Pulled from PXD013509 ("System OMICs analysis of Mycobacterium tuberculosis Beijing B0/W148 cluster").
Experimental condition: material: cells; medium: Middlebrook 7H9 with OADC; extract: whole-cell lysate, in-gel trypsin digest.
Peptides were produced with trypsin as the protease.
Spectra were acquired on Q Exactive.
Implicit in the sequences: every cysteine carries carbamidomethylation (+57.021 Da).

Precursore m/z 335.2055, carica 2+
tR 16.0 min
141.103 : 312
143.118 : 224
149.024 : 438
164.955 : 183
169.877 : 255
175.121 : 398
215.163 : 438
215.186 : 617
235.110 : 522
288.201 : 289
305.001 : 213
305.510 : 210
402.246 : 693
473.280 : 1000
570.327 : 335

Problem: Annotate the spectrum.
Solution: y(1) (175.121), y(4) (402.246), y(5) (473.280), y(6) (570.327)

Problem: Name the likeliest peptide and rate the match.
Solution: VPAGIGR
Match probability: 0.98

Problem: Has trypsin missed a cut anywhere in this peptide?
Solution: There are none.

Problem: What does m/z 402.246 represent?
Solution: Identity of m/z 402.246: y(4) - the last 4 residues (GIGR), charge 1+.

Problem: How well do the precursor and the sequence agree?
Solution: The theoretical value, m/z 335.2058, yields a relative error of -0.8 ppm.